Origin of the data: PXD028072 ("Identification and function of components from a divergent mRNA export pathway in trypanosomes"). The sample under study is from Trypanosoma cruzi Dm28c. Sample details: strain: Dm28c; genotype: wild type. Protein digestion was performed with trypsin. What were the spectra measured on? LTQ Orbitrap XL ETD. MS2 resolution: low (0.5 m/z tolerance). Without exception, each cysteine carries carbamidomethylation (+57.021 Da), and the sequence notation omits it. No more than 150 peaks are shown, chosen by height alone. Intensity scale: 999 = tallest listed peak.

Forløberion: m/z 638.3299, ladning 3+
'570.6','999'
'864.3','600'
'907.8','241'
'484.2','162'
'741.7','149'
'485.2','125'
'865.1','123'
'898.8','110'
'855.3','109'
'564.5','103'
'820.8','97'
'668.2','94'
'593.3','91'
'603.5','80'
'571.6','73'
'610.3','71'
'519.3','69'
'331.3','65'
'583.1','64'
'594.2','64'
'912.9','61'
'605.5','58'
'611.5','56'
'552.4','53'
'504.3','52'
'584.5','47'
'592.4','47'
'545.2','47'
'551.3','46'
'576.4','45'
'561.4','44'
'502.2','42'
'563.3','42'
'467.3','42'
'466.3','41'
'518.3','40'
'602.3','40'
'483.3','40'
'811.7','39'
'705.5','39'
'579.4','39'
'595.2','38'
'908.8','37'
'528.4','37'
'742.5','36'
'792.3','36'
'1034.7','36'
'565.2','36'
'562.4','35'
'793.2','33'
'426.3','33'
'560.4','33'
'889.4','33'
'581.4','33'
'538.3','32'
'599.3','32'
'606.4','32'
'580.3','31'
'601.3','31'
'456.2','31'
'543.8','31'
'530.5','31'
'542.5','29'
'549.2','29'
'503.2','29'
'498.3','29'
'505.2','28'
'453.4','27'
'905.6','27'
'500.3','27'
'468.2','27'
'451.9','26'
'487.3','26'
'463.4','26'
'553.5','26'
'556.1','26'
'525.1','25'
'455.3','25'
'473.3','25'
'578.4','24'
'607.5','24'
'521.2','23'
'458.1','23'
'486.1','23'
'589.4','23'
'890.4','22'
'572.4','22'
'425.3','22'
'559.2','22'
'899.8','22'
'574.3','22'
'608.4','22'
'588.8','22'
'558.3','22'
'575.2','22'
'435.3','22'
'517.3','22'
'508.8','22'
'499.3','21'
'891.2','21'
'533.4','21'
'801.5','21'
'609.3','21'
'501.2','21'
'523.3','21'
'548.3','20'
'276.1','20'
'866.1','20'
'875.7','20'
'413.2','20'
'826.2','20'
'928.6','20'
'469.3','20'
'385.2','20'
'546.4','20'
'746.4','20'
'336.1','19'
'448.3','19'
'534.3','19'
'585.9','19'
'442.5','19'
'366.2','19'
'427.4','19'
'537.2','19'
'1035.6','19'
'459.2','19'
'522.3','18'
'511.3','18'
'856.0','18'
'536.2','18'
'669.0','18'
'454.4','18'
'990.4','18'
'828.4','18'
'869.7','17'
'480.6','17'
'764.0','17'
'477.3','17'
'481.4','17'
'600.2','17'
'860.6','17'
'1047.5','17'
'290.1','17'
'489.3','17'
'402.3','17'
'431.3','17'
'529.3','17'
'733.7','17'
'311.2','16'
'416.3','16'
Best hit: VSSGTFAVEQDRGYAVVK
Chance of being right: 98%
Molecular formula: C84H133N23O28
Error: -0.6 ppm
Backbone bonds with an ion: 4 of 17
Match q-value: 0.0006
Stretches of unproven order: G4-T5, F6-K18
Assignments:
- 570.6: y16-H2O+++
- 668.2: y12++ or b13++
- 741.7: y13++
- 820.8: y15++
- 855.3: y16-H2O++ or y16-NH3++
- 864.3: y16++
- 898.8: y17-H2O++ or y17-NH3++
- 907.8: y17++